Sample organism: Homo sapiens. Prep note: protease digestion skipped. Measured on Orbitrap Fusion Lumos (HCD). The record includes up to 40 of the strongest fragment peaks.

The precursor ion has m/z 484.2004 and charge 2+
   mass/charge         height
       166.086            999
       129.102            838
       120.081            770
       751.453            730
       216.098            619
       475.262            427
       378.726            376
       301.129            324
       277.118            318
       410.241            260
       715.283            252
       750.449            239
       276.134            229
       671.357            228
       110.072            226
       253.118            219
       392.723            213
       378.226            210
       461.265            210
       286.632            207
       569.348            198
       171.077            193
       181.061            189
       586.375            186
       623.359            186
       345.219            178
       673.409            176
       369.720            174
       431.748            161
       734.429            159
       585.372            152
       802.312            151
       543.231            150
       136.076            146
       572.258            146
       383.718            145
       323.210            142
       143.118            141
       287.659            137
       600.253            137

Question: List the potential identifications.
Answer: {"YHGNAGDSF": "confident"}

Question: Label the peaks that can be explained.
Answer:
166.086: y1
120.081: immonium F
301.129: b2
715.283: b7
110.072: immonium H
253.118: y2
802.312: b8
543.231: b5
136.076: immonium Y
572.258: a6
600.253: b6

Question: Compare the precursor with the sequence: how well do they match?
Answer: Theory gives m/z 484.1989; the error is then +3.2 ppm.

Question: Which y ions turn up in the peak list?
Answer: y1 and y2.

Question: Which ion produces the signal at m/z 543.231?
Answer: The peak at m/z 543.231 is assigned to b5, which represents the first 5 residues (YHGNA), charge 1+.